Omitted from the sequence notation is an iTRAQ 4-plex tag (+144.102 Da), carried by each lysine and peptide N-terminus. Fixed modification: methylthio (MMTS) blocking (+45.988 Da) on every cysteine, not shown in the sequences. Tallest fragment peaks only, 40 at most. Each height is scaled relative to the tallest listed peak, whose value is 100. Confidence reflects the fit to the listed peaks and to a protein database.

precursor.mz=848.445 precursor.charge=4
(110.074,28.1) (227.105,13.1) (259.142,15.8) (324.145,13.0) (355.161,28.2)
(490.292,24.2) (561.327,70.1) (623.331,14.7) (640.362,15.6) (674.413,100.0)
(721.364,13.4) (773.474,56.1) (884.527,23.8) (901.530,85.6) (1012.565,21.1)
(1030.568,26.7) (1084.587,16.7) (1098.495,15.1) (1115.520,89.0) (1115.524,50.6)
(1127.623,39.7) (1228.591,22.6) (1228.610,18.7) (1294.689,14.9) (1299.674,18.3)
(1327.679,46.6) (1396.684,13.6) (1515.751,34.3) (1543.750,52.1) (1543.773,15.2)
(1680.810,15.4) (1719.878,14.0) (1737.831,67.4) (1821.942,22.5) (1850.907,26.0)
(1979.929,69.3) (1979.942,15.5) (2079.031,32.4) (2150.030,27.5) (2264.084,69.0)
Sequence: RGPGQMTGADIVSEHGIEVANPEQVIATLTR - confident, 99%
Modified residues: only the fixed ones; Share of listed intensity explained: 72%; Backbone bonds with an ion: 18 of 30; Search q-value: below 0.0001; Source protein: DNA-directed RNA polymerase subunit alpha (rpoA, A0A2W1K6M9); Protein positions: 104-134; Measured neutral mass: 3389.751 Da; Residues whose order the peaks leave open: R1-Q5, M6-D10, S13-E14, T28-R31
Identified fragments: 674.413 = y6 | 901.530 = y8 | 561.327 = y5 | 2264.084 = b21 | 1737.831 = b16 | 773.474 = y7 | 1115.524 = b10 | 1327.679 = b12 | 1127.623 = y10 | 1515.751 = a14 | 2079.031 = b19 | 2150.030 = b20 | 1030.568 = y9 | 1850.907 = b17 | 490.292 = y4 | 884.527 = y8-NH3 | 1012.565 = y9-H2O | 1228.610 = b11 | 1299.674 = a12 | 259.142 = y2-NH3 | 640.362 = b5 | 1979.942 = b18 | 1680.810 = b15 | 1543.773 = b14 | 1098.495 = b10-NH3 | 1294.689 = y12-H2O | 623.331 = b5-NH3 | 1396.684 = b13-H2O

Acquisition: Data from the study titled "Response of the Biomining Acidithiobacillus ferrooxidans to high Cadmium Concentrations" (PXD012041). The sample analysed here came from Acidithiobacillus ferrooxidans ATCC 53993. Sample details: strain: ATCC 53993; material: cells; itraq mix: control (114), adapted to 100 mM CdSO4 (115), 60 min shock in 75 mM CdSO4 (116). The peptides result from digestion with trypsin. Which instrument? TripleTOF 5600.